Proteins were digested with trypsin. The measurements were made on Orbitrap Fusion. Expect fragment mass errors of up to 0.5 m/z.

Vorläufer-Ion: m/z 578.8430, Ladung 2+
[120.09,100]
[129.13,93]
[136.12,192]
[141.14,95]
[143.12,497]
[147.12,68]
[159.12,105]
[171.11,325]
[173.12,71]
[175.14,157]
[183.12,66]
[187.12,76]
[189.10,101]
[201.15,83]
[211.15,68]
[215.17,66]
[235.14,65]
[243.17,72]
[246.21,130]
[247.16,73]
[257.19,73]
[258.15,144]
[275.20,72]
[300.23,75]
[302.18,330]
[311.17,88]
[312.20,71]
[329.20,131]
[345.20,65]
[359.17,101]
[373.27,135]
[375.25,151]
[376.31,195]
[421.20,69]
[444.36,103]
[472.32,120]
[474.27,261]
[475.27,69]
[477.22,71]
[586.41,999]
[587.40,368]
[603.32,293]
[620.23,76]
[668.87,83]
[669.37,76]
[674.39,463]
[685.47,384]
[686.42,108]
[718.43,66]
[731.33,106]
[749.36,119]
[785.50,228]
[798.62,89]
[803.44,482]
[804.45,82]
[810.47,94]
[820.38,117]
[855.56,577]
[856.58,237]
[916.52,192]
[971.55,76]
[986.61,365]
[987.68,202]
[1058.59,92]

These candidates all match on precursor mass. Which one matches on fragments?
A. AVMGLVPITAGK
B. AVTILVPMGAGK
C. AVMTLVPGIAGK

A: AVMGLVPITAGK. Matches (b and y ions) = 13 for A, 4 for B and 6 for C.

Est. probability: 0.99
Marked peaks: 129.13 = y1-H2O | 143.12 = a2 | 147.12 = y1 | 171.11 = b2 | 187.12 = y2-NH3 | 257.19 = y3-H2O | 258.15 = y3-NH3 | 275.20 = y3 | 302.18 = b3 | 359.17 = b4 | 376.31 = y4 | 444.36 = a5 | 472.32 = b5 | 586.41 = y6 | 587.40 = y6 M+1 | 685.47 = y7 | 686.42 = y7 M+1 | 798.62 = y8 | 855.56 = y9 | 856.58 = y9 M+1 | 986.61 = y10 | 987.68 = y10 M+1